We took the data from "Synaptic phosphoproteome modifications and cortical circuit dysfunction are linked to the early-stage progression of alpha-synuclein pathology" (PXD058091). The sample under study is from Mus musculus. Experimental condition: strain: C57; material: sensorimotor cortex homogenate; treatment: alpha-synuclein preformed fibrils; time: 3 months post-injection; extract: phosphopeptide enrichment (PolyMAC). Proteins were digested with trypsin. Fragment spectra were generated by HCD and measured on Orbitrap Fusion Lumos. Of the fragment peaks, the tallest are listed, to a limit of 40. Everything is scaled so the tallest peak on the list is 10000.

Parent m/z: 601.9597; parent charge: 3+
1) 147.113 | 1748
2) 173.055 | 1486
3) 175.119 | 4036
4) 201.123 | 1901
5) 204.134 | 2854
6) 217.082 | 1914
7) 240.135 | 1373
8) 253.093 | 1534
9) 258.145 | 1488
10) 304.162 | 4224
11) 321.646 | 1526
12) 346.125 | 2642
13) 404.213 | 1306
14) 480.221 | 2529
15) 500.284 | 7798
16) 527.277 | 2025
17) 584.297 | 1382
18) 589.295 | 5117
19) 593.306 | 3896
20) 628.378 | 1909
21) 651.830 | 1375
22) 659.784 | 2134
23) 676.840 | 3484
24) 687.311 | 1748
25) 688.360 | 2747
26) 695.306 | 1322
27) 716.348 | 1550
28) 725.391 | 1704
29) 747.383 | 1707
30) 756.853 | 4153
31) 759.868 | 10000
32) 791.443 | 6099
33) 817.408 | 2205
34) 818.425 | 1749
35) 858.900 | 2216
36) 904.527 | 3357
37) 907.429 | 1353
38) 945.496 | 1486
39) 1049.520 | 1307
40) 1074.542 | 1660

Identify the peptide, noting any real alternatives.
DGLSEEVEKEVGQAEGK
How sure: 0.99
Alternatives: n/a

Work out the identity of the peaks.
147.113 y1 | 173.055 b2 | 204.134 y2 | 258.145 a3 | 346.125 internal-SEE | 404.213 y4 | 589.295 y6 | 651.830 y12²⁺ | 688.360 y7 | 716.348 y13²⁺ | 759.868 y14²⁺ | 817.408 y8 | 945.496 y9 | 1074.542 y10

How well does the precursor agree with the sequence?
Theoretical m/z = 601.9584, thus error = +2.1 ppm.

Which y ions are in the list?
y1, y2, y4, y6, y7, y8, y9, y10, y12, y13 and y14.

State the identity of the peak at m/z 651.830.
m/z 651.830 = y12²⁺; the last 12 residues (EVEKEVGQAEGK), charge 2+.